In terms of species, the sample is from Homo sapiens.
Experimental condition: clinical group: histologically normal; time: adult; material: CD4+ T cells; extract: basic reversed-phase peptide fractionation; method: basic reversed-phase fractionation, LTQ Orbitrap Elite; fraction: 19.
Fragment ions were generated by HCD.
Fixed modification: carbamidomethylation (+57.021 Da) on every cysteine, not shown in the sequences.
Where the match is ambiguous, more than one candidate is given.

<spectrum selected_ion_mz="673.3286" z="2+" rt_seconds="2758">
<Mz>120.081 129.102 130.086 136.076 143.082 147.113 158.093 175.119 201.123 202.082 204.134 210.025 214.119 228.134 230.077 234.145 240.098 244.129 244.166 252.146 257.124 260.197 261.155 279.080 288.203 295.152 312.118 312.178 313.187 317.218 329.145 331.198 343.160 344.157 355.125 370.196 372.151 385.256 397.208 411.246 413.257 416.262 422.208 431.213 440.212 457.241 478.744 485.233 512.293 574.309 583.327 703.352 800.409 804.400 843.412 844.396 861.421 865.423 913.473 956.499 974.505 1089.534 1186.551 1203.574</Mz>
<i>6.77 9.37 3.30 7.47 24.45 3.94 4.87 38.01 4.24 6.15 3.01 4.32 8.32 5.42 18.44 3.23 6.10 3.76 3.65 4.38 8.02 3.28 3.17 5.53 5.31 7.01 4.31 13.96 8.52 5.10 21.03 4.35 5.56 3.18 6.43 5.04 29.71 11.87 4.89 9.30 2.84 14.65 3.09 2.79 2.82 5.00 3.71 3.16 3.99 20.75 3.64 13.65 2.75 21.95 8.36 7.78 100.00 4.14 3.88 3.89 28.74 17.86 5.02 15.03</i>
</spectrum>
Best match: (carb)-VNDLGTEYVHR (high)
Modifications: carbamylation on the N-terminus; Calculated monoisotopic mass: 1344.6422 Da; Share of listed intensity explained: 70%; Cleavages seen: 10 of 10; From protein: Glutaminase kidney isoform, mitochondrial (GLS, O94925); Location: 297-307; Order not fixed by the main ion series: none
Peak labels: y7 861.421 | y1 175.119 | b3 372.151 | y8 974.505 | b1 143.082 | y6 804.400 | y4 574.309 | internal-ND 230.077 | y9 1089.534 | y10 1203.574 | y2 312.178 | y5 703.352 | y3 411.246 | y7-H2O 843.412 | b2 257.124 | y7-NH3 844.396 | Imm-Y 136.076 | y2-NH3 295.152 | b3-NH3 355.125 | internal-ND-CO 202.082 | b2-NH3 240.098 | internal-NDL 343.160 | y10-NH3 1186.551 | a4 457.241 | y1-NH3 158.093 | y8-H2O 956.499 | a3 344.157 | b4 485.233 | y7-H2O^2 422.208 | y7^2 431.213